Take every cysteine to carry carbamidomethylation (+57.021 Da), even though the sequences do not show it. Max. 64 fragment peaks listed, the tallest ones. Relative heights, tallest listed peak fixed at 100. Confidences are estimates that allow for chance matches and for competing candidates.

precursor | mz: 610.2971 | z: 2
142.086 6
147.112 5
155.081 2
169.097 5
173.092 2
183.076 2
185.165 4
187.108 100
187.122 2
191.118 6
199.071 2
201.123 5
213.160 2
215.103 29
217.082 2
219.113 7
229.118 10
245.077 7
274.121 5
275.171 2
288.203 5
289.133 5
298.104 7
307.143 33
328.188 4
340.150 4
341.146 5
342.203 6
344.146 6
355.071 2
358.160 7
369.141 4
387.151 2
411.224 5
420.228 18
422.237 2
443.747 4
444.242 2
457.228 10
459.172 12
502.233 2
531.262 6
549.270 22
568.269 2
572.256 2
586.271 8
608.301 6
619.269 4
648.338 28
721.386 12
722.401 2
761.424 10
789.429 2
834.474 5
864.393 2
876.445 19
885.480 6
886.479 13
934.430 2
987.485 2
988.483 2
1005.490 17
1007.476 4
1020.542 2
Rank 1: DVEDIVEICK
Estimated confidence: 0.99
Other possibilities: none
Mods: only the fixed ones; Chemical formula: C51H86N12O20S; Calculated monoisotopic mass: 1218.5802 Da; Precursor mass error: -0.5 ppm; Share of listed intensity explained: 73%; Bond coverage: 8 of 9; Protein: RNA polymerase sigma-54 factor (B9G79_14300, A0A1Z3NAZ2); Protein positions: 243-252; Species: Bdellovibrio bacteriovorus; Observed mass: 1218.580 Da; Order not fixed by the main ion series: D1-V2
Identified fragments:
y1	147.112
y2	307.143
y3	420.228
y4	549.270
y5	648.338
y6	761.424
y7	876.445
y8	1005.490
b2	215.103
b3	344.146
b4	459.172
b5	572.256
y2-18	289.133
y4-18	531.262
y8-18	987.485
a2	187.108
internal IV-28	185.165
internal VE-28	201.123
internal IV	213.160
internal ED-28	217.082
internal VE	229.118
internal ED	245.077
internal IC	274.121
internal DIV	328.188
internal EDI-18	340.150
internal IVE	342.203
internal EDI	358.160
internal VEDI	457.228
internal VEIC	502.233
y8-18 13C	988.483
Probably co-isolated: EADAILADFQK (2+, m/z 610.81): y2 275.171, b4 387.151, y3 422.237, y5 608.301, y6 721.386, y7 834.474, y9 1020.542

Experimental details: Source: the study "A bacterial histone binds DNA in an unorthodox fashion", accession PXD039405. Sample conditions: organism: Bdellovibrio bacteriovorus; material: cells; extract: whole cell extract; method: Q Exactive, HCD, 120 min gradient. Cleavage enzyme: trypsin. The peptide ions were fragmented by HCD.